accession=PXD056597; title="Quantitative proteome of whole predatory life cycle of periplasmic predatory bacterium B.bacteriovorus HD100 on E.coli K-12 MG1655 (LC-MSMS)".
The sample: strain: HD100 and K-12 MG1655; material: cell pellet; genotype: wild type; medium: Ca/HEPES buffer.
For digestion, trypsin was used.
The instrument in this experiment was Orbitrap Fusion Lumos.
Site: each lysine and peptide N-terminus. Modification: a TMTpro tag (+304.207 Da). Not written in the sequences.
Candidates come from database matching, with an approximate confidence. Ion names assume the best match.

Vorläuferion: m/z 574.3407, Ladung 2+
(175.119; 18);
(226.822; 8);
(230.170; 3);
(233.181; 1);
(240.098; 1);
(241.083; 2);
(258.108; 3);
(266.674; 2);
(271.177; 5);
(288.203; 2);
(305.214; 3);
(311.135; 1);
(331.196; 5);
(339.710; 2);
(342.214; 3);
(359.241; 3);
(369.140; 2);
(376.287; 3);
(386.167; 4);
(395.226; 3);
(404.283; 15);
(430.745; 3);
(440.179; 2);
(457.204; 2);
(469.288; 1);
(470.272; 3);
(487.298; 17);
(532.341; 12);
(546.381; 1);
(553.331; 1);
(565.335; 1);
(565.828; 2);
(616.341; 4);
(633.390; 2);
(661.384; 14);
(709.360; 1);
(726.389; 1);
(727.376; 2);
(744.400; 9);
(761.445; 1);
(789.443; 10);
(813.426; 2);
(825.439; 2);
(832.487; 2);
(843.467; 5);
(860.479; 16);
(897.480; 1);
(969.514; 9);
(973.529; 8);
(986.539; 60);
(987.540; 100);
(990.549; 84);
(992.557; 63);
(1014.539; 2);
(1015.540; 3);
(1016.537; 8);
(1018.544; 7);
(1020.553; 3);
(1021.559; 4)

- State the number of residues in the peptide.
  The peptide is 7 residues long.

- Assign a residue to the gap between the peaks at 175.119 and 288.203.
  Observed difference: 113.084. Matching residue: leucine or isoleucine (L/I). Residue mass: 113.084.

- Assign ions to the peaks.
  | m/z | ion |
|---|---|
| 175.119 | y1 |
| 288.203 | y2 |
| 359.241 | y3 |
| 487.298 | y4 |
| 616.341 | y5 |
| 744.400 | y6 |
| 404.283 | b1 |
| 532.341 | b2 |
| 661.384 | b3 |
| 789.443 | b4 |
| 860.479 | b5 |
| 271.177 | y2-NH3 |
| 342.214 | y3-NH3 |
| 469.288 | y4-H2O |
| 470.272 | y4-NH3 |
| 726.389 | y6-H2O |
| 727.376 | y6-NH3 |
| 376.287 | a1 |
| 633.390 | a3 |
| 761.445 | a4 |
| 832.487 | a5 |
| 565.335 | precursor-H2O(2+) |
| 565.828 | precursor-NH3(2+) |
| 386.167 | int QEQ |
| 457.204 | int QEQA |
| 305.214 | intact tag |

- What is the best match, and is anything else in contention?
  VQEQALR
Match confidence: firm

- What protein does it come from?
  Ribonuclease Y 2 (rny2, Q6ML54), residues 116 to 122.

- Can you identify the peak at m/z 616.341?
  At m/z 616.341: y5, corresponding to the last 5 residues (EQALR), charge 1+.

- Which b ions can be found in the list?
  b1, b2, b3, b4 and b5.